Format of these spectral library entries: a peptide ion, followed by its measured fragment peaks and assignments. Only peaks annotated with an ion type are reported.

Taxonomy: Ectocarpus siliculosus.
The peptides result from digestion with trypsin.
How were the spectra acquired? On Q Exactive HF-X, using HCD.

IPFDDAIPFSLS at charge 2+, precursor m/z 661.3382
	(106.050;0.047) "y1"
	(120.081;0.214) "immonium F"
	(183.149;0.068) "a2"
	(201.124;0.406) "y2-18"
	(211.144;0.089) "b2"
	(219.134;0.287) "y2"
	(288.156;0.113) "y3-18"
	(300.156;0.060) "internal-DAI"
	(302.098;0.039) "internal-DDA"
	(306.167;0.049) "y3"
	(314.150;0.927) "internal-PFS-18"
	(332.161;0.425) "internal-PFS"
	(360.155;0.279) "internal-PFD"
	(415.181;0.070) "internal-DDAI"
	(435.224;0.092) "y4-18"
	(445.247;0.081) "a4"
	(449.167;0.033) "internal-FDDA"
	(473.241;0.046) "b4"
	(475.182;0.259) "internal-PFDD"
	(532.279;0.109) "y5-18"
	(546.220;0.507) "internal-PFDDA"
	(550.288;0.222) "y5"
	(570.257;0.062) "b5-18"
	(588.265;0.062) "b5"
	(631.308;0.263) "a6"
	(641.293;0.099) "b6-18"
	(659.304;1.000) "b6"
	(744.393;0.313) "a7"
	(754.376;0.054) "b7-18"
	(772.388;0.969) "b7"
	(1016.517;0.046) "b9"
	(1085.529;0.098) "b10-18"
Match confidence: 99%

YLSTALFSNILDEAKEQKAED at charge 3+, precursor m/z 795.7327
	(173.092;0.046) "internal-TA"
	(185.128;0.034) "internal-AL"
	(201.088;0.047) "internal-EA"
	(202.082;0.044) "internal-SN"
	(233.165;0.101) "internal-LF-28"
	(235.107;0.049) "internal-FS"
	(242.114;0.197) "internal-STA-18"
	(245.076;0.039) "y2-18"
	(249.160;1.000) "a2"
	(260.124;0.145) "internal-STA"
	(261.160;0.053) "internal-LF"
	(277.155;0.344) "b2"
	(286.175;0.038) "internal-TAL"
	(315.166;0.054) "internal-SNI"
	(346.177;0.052) "b3-18"
	(348.194;0.041) "internal-LFS"
	(349.151;0.066) "internal-FSN"
	(364.186;0.072) "b3"
	(373.209;0.099) "internal-LSTA"
	(447.223;0.034) "b4-18"
	(462.224;0.167) "y4"
	(508.274;0.034) "a5"
	(518.263;0.038) "b5-18"
	(536.277;0.040) "b5"
	(590.279;0.070) "y5"
	(719.319;0.082) "y6"
	(751.873;0.050) "y13^2"
	(829.406;0.048) "y7-18"
	(847.415;0.093) "y7"
	(868.921;0.240) "y15^2"
	(918.455;0.100) "y8"
	(925.464;0.142) "y16^2"
	(960.981;0.101) "y17^2"
	(1011.507;0.082) "y18^2"
	(1029.480;0.065) "y9-18"
	(1046.516;0.053) "y19-17^2"
	(1047.495;0.127) "y9"
	(1055.019;0.195) "y19^2"
	(1162.521;0.190) "y10"
	(1275.609;0.252) "y11"
	(1321.670;0.080) "b12-17"
	(1388.699;0.064) "y12"
	(1502.740;0.056) "y13"
	(1589.765;0.096) "y14"
	(1736.832;0.057) "y15"
Match confidence: 99%